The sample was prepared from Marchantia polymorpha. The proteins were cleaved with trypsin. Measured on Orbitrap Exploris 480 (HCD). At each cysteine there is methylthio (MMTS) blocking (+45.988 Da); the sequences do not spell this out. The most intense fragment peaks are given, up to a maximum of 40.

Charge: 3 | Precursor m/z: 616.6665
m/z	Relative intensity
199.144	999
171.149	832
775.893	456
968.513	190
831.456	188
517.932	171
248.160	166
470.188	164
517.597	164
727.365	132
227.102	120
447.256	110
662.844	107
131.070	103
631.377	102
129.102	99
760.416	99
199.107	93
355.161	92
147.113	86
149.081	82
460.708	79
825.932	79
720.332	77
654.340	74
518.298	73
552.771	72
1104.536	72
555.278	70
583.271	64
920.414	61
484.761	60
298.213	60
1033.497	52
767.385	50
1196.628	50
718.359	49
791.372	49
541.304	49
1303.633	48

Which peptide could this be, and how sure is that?
VVVPEQDLHAELAAQTK
Assignment confidence: confident, 99%

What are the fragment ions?
147.113: y1+; 248.160: y2+; 447.256: y4+; 518.298: y5+; 631.377: y6+; 760.416: y7+; 831.456: y8+; 968.513: y9+; 484.761: y9++; 541.304: y10++; 1196.628: y11+; 662.844: y12++; 727.365: y13++; 775.893: y14++; 517.597: y14+++; 199.144: b2+; 298.213: b3+; 767.385: b7+; 129.102: y1-H2O+; 718.359: y13-H2O++; 171.149: a2+; 199.107: internal PE-CO; 227.102: internal PE; 355.161: internal PEQ; 470.188: internal PEQD; 583.271: internal PEQDL; 720.332: internal PEQDLH; 517.932: y14+++ M+1